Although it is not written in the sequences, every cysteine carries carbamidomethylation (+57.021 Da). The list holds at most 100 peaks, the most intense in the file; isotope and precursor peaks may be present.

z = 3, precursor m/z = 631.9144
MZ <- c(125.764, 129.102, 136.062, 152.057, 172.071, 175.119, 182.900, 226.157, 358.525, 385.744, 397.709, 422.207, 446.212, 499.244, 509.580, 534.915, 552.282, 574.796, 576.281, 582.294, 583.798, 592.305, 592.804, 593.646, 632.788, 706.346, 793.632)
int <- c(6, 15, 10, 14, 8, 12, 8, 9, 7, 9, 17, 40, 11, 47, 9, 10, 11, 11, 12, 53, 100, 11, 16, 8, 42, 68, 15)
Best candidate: GDT(ph)PGHAT(ph)PGHGGATSSAR
Probability: 90%
Chemical formula: C69H110N26O33P2
Calculated monoisotopic mass: 1892.7204 Da
Bonds covered: 5 of 18
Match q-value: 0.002
Source protein: Splicing factor 3B subunit 1 (SF3B1, O75533)
Location: 271-289
Taxon: Homo sapiens
Order not shown by the fragments: G1-T8, P9-G10, A14-A18
Annotation: 175.119 y1, 422.207 y9(2+), 499.244 y11(2+), 576.281 y13-H3PO4(2+), 592.305 y6, 706.346 y8

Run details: Organism(s): Homo sapiens. Conditions of this sample: material: cancer cell line. Digestion was done with trypsin. Measurements were performed with Q Exactive Plus as the instrument.